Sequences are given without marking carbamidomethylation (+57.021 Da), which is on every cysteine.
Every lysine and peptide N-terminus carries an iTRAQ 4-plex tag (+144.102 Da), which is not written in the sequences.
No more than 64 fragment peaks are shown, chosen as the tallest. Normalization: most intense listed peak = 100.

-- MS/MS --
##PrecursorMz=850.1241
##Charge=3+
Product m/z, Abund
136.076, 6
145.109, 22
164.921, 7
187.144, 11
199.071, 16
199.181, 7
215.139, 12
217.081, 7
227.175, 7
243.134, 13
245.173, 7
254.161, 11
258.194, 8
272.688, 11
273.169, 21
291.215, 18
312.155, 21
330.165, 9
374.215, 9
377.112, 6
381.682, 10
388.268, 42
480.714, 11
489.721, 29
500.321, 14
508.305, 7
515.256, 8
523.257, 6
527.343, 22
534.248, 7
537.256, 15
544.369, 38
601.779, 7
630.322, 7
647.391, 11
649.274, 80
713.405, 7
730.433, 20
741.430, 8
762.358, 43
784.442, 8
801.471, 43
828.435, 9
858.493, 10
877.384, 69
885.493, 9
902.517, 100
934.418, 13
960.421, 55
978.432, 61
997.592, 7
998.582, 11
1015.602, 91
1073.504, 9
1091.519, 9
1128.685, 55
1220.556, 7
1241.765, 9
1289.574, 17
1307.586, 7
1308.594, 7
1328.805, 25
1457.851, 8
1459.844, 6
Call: QTCDLDTLESLLLTAADRPK (confident, 99%)
Theoretical neutral mass: 2547.3458 Da
Error: +1.8 ppm
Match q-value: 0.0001
Order not fixed by the main ion series: A16-D17
Identified fragments:
902.517 y7+
1015.602 y8+
649.274 b4+
877.384 b6+
978.432 b7+
1128.685 y9+
960.421 b7-H2O+
762.358 b5+
801.471 y6+
388.268 y2+
544.369 y3+
1328.805 y11+
145.109 intact tag
527.343 y3-NH3+
312.155 int(LDT-H2O)
273.169 b1+
730.433 y5+
291.215 y1+
1289.574 b10-H2O+
199.071 int(DT-H2O)
243.134 int(LE)
215.139 int(TL)
998.582 y8-NH3+
272.688 y3++
254.161 int(RP)
187.144 int(TL-CO)
330.165 int(LDT)
1073.504 b8-H2O+
1241.765 y10+
1091.519 b8+
885.493 y7-NH3+
374.215 b2+
784.442 y6-NH3+
1457.851 y12+
1308.594 b10+ M+1
1307.586 b10+
997.592 y8-H2O+
508.305 y8++
199.181 int(LL-CO)
227.175 int(LL)
245.173 a1+
217.081 int(DT)
1220.556 b9+
534.248 b3+
713.405 y5-NH3+
377.112 int(TCD)

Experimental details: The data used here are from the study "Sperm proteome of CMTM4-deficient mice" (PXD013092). Sample from Mus musculus. Conditions of this sample: material: sperm; itraq mix: Cmtm4 knockout and wild type. Proteins were digested with trypsin. Instrument used: Q Exactive.